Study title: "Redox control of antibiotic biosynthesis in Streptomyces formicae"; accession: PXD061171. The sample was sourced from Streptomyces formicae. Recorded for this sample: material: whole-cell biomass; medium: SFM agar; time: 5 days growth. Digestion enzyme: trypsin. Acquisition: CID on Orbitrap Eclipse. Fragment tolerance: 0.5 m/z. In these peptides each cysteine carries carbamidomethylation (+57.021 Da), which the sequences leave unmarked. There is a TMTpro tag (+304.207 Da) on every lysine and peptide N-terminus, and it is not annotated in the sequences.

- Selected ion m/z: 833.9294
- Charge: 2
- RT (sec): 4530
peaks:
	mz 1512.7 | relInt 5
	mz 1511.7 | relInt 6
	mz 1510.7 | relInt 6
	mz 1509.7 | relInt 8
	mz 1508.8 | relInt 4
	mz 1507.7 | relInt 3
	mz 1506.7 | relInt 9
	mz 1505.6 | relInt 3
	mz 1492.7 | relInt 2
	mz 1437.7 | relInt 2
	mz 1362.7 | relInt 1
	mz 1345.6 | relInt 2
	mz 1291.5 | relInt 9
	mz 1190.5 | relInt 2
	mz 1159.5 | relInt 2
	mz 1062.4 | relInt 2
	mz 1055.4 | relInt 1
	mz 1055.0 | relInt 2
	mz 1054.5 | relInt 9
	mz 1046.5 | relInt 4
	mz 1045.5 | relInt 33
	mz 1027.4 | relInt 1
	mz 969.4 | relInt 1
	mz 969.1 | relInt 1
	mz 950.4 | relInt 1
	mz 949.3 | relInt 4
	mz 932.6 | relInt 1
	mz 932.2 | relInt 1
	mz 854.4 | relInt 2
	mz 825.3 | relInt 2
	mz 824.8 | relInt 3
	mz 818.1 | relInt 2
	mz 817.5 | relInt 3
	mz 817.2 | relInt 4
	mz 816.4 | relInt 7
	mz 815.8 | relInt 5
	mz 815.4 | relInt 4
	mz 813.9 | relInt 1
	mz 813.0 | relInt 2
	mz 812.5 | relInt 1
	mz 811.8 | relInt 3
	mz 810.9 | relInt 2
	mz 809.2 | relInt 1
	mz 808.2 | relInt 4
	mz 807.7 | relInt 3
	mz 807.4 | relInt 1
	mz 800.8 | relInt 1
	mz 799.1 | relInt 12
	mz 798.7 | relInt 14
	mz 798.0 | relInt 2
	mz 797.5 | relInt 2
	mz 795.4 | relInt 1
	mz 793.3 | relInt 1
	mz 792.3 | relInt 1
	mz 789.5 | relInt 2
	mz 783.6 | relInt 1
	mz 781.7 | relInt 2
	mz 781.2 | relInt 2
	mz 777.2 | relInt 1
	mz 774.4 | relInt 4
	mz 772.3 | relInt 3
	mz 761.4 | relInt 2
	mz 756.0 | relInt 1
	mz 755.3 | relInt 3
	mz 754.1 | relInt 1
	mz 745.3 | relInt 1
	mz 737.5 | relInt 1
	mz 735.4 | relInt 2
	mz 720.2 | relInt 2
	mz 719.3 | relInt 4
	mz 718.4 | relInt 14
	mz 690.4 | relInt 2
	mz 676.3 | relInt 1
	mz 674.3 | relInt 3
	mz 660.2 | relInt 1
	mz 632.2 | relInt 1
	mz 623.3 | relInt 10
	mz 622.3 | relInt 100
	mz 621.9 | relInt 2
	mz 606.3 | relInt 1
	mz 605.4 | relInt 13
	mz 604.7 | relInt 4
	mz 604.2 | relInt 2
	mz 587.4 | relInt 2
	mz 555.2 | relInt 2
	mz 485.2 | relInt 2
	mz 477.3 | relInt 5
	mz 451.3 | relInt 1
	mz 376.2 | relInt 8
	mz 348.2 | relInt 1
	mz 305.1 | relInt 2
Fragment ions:
- 622.3: y5
- 949.3: y8 +DPD
- 1190.5: y10 +QI
- 1291.5: y11 +T
- 376.2: b1 +A
- 477.3: b2 +T
- 605.4: b3 +Q
- 718.4: b4 +I
- 1045.5: b7 +DPD
- 815.4: b5-H2O
- 690.4: a4
- 606.3: b3 isotope
- 623.3: y5 isotope
- 950.4: y8 isotope
- 1046.5: b7 isotope
Interpretation: ATQIDPDGGWFR (99%)
Calculated mass: 1665.8436 Da | Precursor mass error: +0.4 ppm | Cleavages seen: 5 of 11 | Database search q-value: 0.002 | Source protein: Mycothiol S-conjugate amidase (mca, A0ABY3WH72) | Taxon: Streptomyces formicae | Neutral mass: 1665.844 Da | Residues whose order the peaks leave open: D5-D7, G8-R12